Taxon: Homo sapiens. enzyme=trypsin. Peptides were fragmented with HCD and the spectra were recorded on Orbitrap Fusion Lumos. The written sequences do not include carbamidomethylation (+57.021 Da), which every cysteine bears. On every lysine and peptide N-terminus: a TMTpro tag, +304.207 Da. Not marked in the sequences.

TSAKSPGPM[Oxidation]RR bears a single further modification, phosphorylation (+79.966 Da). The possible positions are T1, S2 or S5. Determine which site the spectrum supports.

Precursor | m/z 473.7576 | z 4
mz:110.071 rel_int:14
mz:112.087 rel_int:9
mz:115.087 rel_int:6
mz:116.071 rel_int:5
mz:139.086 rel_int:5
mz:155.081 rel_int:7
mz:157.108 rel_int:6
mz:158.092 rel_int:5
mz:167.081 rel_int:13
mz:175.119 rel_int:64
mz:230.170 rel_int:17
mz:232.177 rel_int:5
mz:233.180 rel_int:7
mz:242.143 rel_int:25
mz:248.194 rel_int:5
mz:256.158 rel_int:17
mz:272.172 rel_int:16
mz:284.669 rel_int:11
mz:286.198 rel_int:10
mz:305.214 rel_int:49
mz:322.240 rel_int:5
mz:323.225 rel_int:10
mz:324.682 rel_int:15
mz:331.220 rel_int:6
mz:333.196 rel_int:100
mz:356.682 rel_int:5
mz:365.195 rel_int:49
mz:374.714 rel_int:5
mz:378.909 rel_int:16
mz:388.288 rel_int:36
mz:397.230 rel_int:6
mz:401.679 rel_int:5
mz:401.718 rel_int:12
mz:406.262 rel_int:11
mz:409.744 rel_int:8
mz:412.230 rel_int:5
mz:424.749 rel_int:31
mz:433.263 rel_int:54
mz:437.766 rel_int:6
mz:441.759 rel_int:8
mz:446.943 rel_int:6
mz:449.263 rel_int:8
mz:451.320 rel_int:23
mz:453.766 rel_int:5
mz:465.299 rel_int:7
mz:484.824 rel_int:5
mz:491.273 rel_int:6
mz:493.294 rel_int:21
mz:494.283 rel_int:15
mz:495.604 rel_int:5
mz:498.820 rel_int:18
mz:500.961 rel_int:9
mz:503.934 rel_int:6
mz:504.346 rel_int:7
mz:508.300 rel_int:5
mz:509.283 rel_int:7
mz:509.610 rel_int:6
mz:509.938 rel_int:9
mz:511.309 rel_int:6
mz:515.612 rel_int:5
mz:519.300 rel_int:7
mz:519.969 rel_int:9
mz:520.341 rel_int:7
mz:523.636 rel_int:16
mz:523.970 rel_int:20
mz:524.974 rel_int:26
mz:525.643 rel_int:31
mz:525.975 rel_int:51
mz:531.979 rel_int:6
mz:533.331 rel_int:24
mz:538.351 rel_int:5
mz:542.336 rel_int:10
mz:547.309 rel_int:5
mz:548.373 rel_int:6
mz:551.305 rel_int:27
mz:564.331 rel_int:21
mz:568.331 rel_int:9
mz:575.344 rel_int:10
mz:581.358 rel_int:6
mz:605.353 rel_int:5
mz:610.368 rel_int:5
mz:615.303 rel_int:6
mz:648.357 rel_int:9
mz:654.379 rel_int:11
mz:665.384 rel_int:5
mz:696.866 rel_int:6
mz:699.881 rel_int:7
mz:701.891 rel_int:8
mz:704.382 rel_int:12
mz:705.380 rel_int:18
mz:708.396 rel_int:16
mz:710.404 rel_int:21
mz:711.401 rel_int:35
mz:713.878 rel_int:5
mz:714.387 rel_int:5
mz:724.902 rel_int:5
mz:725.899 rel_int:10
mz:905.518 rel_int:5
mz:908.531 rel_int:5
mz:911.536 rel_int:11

Site: S5. Peptide: TSAKS[Phospho]PGPM[Oxidation]RR. The fragment evidence, b2 at 493.294, b4²⁺ at 498.820 and b3 at 564.331, agrees with S5 but not with S2. The assignment to S5 agrees with b2 at 493.294, b4²⁺ at 498.820 and b3 at 564.331, while the assignment to T1 does not.

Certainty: 99%
Identified fragments: 175.119 y1, 331.220 y2, 365.195 y6²⁺, 406.262 b1, 493.294 b2, 564.331 b3, 498.820 b4²⁺, 157.108 y1-H2O, 158.092 y1-NH3, 511.309 y4-CH4SO, 568.331 y5-CH4SO, 615.303 y5-NH3, 665.384 y6-CH4SO, 333.196 y6-CH4SO²⁺, 356.682 y6-NH3²⁺, 533.331 b5-H3PO4²⁺, 610.368 b7-H3PO4²⁺, 465.299 a2, 449.263 precursor-H3PO4⁴⁺, 112.087 imm R-NH3, 305.214 whole tag